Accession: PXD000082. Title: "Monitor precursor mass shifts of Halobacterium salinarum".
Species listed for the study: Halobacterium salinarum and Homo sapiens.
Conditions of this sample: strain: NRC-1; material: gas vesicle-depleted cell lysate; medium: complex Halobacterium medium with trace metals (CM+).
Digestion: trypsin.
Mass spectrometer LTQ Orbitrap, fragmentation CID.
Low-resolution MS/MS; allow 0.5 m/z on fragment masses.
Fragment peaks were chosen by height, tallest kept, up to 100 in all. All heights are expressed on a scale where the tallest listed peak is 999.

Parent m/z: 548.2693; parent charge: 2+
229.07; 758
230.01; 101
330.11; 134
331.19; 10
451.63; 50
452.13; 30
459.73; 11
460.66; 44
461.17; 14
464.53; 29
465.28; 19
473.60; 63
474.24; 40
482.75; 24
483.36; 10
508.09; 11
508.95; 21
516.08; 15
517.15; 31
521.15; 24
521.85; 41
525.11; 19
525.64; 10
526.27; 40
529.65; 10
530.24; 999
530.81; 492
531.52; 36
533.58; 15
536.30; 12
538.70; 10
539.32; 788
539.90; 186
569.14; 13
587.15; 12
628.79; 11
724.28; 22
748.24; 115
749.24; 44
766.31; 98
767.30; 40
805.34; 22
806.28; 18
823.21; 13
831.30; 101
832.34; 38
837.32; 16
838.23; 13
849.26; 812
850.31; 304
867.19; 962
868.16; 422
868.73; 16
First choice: EELHEQTPL (prob. 0.99)
PTMs: none | Calculated mass: 1094.5244 Da | Precursor error: -0.3 ppm | Explained intensity: 62% | Backbone bonds with an ion: 3 of 8 | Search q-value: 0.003 | Protein: Elongation factor 2 (fusA, Q9HM85) | Location: 237-245 | Measured neutral mass: 1094.524 Da | Termini: one end was not made by the enzyme
Labelled peaks:
  229.07 y2
  330.11 y3
  539.32 p-H2O²⁺
  724.28 y6
  748.24 b6-H2O
  766.31 b6
  767.30 b6 isotope
  849.26 b7-H2O
  850.31 b7-H2O isotope
  867.19 b7
  868.16 b7 isotope